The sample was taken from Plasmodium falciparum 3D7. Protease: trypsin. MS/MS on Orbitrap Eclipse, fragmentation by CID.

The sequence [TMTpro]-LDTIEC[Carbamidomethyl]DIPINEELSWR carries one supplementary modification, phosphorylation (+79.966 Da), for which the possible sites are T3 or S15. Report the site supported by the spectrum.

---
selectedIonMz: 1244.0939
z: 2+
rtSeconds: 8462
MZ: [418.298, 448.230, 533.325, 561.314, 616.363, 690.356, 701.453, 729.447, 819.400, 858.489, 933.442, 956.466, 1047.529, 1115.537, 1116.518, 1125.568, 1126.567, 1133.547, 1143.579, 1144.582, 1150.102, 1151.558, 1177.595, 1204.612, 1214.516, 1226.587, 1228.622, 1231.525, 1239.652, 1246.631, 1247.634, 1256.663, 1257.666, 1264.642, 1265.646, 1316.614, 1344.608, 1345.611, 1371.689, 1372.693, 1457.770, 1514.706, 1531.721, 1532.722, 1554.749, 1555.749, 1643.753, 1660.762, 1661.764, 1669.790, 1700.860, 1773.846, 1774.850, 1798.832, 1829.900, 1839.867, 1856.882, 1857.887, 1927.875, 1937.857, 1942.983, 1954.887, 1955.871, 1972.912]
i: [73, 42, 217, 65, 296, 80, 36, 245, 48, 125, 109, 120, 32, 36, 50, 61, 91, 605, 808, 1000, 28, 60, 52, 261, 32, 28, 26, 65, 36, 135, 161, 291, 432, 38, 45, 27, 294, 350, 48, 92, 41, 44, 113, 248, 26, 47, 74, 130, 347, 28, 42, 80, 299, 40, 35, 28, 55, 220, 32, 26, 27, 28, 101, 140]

Compatible with y(9) at 1143.579, y(10) at 1256.663 and b(8) at 1344.608: T3. Not compatible: S15. [TMTpro]-LDT[Phospho]IEC[Carbamidomethyl]DIPINEELSWR, modified at T3.

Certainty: 99%
Matched peaks:
418.298,b(1)
448.230,y(3)
533.325,b(2)
561.314,y(4)
616.363,b(3)-98
690.356,y(5)
729.447,b(4)-98
819.400,y(6)
858.489,b(5)-98
933.442,y(7)
956.466,b(5)
1125.568,y(9)-18
1133.547,b(7)-98
1143.579,y(9)
1144.582,y(9) M+1
1231.525,b(7)
1246.631,b(8)-98
1247.634,b(8)-98 M+1
1256.663,y(10)
1257.666,y(10) M+1
1316.614,a(8)
1344.608,b(8)
1345.611,b(8) M+1
1371.689,y(11)
1514.706,y(12)-17
1531.721,y(12)
1554.749,b(10)
1555.749,b(10) M+1
1660.762,y(13)
1773.846,y(14)
1856.882,y(15)-98